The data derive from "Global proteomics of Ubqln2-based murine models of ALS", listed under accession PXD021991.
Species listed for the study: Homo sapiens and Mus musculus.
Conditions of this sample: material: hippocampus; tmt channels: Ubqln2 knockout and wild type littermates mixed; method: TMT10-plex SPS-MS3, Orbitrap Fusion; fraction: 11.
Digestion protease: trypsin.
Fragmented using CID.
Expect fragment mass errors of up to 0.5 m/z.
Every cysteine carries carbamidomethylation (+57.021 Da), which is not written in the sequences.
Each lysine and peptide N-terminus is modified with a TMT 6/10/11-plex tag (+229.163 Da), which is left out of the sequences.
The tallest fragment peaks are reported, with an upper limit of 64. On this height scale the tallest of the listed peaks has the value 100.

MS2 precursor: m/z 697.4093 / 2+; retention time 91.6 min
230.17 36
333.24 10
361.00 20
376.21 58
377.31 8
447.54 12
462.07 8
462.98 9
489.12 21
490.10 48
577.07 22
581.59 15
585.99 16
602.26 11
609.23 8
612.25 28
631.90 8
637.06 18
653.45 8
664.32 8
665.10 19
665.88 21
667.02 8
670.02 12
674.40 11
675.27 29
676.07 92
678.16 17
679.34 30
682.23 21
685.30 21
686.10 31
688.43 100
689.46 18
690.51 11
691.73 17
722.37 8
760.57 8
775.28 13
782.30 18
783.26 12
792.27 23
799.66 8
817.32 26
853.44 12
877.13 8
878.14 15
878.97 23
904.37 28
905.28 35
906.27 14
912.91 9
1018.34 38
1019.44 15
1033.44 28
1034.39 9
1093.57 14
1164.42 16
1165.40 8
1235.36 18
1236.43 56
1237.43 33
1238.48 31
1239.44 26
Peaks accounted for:
361.00 b1
376.21 y1
377.31 y1 isotope
462.07 a2
489.12 y2
490.10 b2
577.07 b3
602.26 y3
678.16 b4
688.43 precursor-H2O²⁺
775.28 b5-NH3
792.27 b5
817.32 y5
904.37 y6
905.28 b6
906.27 b6 isotope
1018.34 b7
1019.44 b7 isotope
1033.44 y7
1034.39 y7 isotope
Likeliest peptide: MESTNLLK, confident, 99%
PTMs: only the fixed ones
Monoisotopic mass: 1392.8052 Da
Precursor error: -0.8 ppm
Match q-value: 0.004
Organism: Mus musculus
Measured neutral mass: 1392.804 Da
Residues the ladder does not order: none